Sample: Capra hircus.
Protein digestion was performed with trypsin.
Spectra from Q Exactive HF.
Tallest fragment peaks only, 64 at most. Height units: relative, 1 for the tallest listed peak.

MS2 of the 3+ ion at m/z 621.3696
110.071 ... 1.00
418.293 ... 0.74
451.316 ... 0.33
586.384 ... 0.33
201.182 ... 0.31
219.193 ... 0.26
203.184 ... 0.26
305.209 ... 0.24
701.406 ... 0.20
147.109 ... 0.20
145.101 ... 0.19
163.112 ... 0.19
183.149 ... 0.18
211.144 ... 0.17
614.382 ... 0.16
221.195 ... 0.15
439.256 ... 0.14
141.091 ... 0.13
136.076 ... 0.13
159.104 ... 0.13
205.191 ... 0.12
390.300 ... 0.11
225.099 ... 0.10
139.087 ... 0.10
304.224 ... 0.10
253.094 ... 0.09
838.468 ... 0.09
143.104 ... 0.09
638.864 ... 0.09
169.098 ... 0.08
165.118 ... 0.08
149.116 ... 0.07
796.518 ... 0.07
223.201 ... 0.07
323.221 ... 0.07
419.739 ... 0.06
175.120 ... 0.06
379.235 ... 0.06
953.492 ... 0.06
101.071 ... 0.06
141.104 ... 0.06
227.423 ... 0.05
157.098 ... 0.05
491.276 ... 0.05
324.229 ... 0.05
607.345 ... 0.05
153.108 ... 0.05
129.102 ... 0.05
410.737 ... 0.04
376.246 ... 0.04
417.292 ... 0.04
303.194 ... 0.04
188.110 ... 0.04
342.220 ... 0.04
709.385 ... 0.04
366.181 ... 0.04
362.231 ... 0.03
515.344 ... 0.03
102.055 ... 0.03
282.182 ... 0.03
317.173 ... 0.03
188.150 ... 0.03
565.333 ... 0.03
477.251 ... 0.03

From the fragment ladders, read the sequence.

Precursor m/z 621.3696 at 3+ works out to 1861.087 Da neutral mass.

y-ion ladder, read starting at the C-terminus, from H2O plus a proton (19.018):
y1 451.316: +432.298 = K(+304.21)
y2 614.382: +163.066 = Y
y3 701.406: +87.024 = S
y4 838.468: +137.062 = H
y5 953.492: +115.024 = D
MH+ minus the last y ion: 908.60 = an open gap

b series, reading in from the N-terminus, initial value a proton (1.007):
b1 418.293: +417.286 = L/I with the terminal +304.21
b2 515.344: +97.051 = P
b3 586.384: +71.040 = A
b5 796.518: +210.134 = perhaps L/I + P (order unknown)

Between the cleavages of b 796.518 and y 953.492, by the precursor mass: 113.09 = L/I

These steps get as far as [+304.2054]-LPA<210.134>LDHSYK[+304.2054], leaving the gaps open. Leu and Ile weigh the same, so both are written L.

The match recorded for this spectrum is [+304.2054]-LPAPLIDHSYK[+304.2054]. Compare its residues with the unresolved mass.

- PL: calculated 210.137, observed 210.134
Total: 1861.092 Da calculated, 1861.087 Da from the precursor.

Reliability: confident, 99%
Peak identities: 110.071 imm(H); 136.076 imm(Y); 169.098 PA internal; 183.149 PL-CO internal; 211.144 PL internal; 225.099 HS internal; 253.094 DH internal; 282.182 APL internal; 305.209 cleaved tag; 324.229 PLI internal; 379.235 PAPL internal; 390.300 a1+; 410.737 y4-H2O++; 418.293 b1+; 419.739 y4++; 439.256 PLID internal; 451.316 y1+; 477.251 y5++; 515.344 b2+; 586.384 b3+; 607.345 PAPLID internal; 614.382 y2+; 638.864 y8++; 701.406 y3+; 796.518 b5+; 838.468 y4+; 953.492 y5+